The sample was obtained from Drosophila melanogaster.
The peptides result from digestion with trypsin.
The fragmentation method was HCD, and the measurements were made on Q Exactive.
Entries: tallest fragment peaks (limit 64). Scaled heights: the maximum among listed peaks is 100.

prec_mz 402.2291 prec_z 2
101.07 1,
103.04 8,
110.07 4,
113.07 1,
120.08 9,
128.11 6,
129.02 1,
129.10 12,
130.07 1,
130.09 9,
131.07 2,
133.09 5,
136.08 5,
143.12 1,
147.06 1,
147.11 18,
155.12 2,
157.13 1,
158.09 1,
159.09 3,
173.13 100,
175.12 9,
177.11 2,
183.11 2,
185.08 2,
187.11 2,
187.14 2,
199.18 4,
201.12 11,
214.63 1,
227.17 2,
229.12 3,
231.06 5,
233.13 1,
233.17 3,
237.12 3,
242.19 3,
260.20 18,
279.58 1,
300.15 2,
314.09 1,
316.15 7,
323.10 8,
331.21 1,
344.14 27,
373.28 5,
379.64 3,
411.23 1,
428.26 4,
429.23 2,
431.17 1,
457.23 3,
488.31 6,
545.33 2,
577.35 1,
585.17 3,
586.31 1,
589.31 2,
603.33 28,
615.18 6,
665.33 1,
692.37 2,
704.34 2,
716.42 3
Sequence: SLDDIIK, 80%; SIDDLIK, 15%
The I/L forms fit the peaks equally well.
Precursor neutral mass: 802.444 Da
Peak annotations (top candidate): y1 at 147.11, y2 at 260.20, y3 at 373.28, y4 at 488.31, y5 at 603.33, y6 at 716.42, b2 at 201.12, b3 at 316.15, b4 at 431.17, y1-H2O at 129.10, y1-NH3 at 130.09, y2-H2O at 242.19, y5-NH3 at 586.31, b2-H2O at 183.11, a2 at 173.13, internal II-CO at 199.18, internal II at 227.17, internal LD at 229.12, internal DD at 231.06, internal LDD at 344.14, internal LDDI at 457.23